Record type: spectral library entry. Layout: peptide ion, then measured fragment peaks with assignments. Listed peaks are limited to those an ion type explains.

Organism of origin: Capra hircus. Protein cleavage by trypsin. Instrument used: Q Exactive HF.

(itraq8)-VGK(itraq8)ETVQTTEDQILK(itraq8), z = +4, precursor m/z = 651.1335
(101.0710,266) <imm Q>
(102.0554,158) <imm E>
(305.2083,360) <intact tag>
(404.2751,272) <b1>
(447.3001,201) <b3 2+>
(451.3143,1000) <y1>
(511.8213,325) <b4 2+>
(553.3420,174) <b5-H2O 2+>
(562.3463,483) <b5 2+>
(564.3997,760) <y2>
(611.8831,390) <b6 2+>
(675.9099,513) <b7 2+>
(677.4820,140) <y3>
(717.4280,147) <b8-H2O 2+>
(726.4346,169) <b8 2+>
(767.9436,78) <b9-H2O 2+>
(841.4857,130) <b10 2+>
(898.9948,269) <b11 2+>
(963.0370,86) <b12 2+>
Estimated confidence: secure

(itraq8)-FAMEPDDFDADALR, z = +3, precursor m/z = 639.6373
(102.0551,456) <imm E>
(104.0528,423) <imm M>
(158.0932,68) <y1-NH3>
(159.0768,57) <internal DA-CO>
(175.1191,411) <y1>
(185.0924,176) <internal PD-CO>
(187.0713,64) <internal DA>
(213.0880,216) <internal PD>
(235.1086,76) <internal DF-CO>
(261.0924,43) <internal ME>
(263.1049,70) <internal DF>
(271.1768,89) <y2-NH3>
(288.2025,53) <y2>
(302.0987,54) <internal DAD>
(328.1146,326) <internal PDD>
(342.2158,49) <y3-NH3>
(359.2401,572) <y3>
(373.1342,56) <internal DADA>
(424.2833,204) <a1>
(452.2784,937) <b1>
(457.2409,58) <y4-NH3>
(474.2677,134) <y4>
(495.3194,157) <a2>
(523.3149,1000) <b2>
(545.3046,566) <y5>
(626.3589,155) <a3>
(654.3561,365) <b3>
(660.3290,425) <y6>
(783.3956,232) <b4>
(807.4005,339) <y7>
(922.4304,288) <y8>
(1037.4623,268) <y9>
(1134.5045,306) <y10>
Estimated confidence: secure

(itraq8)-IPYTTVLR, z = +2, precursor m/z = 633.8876
(112.0870,32) <imm R-NH3>
(136.0755,70) <imm Y>
(158.0926,76) <y1-NH3>
(175.1190,379) <y1>
(271.1768,92) <y2-NH3>
(288.2056,44) <y2>
(362.1716,98) <internal PYT>
(418.2934,376) <b1>
(463.2185,90) <internal PYTT>
(488.3194,48) <y4>
(589.3653,74) <y5>
(675.3757,33) <internal PYTTVL>
(752.4309,116) <y6>
(831.4714,51) <y7-H2O>
(832.4569,82) <y7-NH3>
(849.4827,1000) <y7>
Estimated confidence: secure

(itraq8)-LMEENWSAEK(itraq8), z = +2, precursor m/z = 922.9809
(104.0530,99) <imm M>
(159.0914,130) <imm W>
(305.2074,451) <intact tag>
(390.2955,164) <a1>
(418.2918,1000) <b1>
(451.3115,393) <y1>
(521.3380,81) <a2>
(549.3301,404) <b2>
(580.3553,122) <y2>
(650.3749,91) <a3>
(651.3945,180) <y3>
(678.3736,325) <b3>
(738.4219,242) <y4>
(779.4174,110) <a4>
(807.4182,224) <b4>
(903.4285,55) <b5-H2O>
(1079.5409,128) <a6>
(1107.5514,99) <b6>
(1176.5626,93) <b7-H2O>
(1194.5867,79) <b7>
Estimated confidence: secure

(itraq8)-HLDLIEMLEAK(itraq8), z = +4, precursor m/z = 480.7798
(102.0547,328) <imm E>
(104.0527,275) <imm M>
(110.0713,77) <imm H>
(221.6379,96) <b1 2+>
(229.1176,27) <internal LD>
(243.1331,60) <internal IE>
(261.6798,48) <y2 2+>
(278.1792,54) <b2 2+>
(335.6927,1000) <b3 2+>
(392.2346,731) <b4 2+>
(442.2659,153) <b1>
(448.7774,153) <b5 2+>
(451.3153,243) <y1>
(513.2988,198) <b6 2+>
(522.3516,190) <y2>
(555.3507,38) <b2>
(633.3875,37) <y3-H2O>
(651.3933,62) <y3>
(670.3810,196) <b3>
(783.4639,180) <b4>
(896.5512,92) <b5>
(1025.5829,74) <b6>
Estimated confidence: secure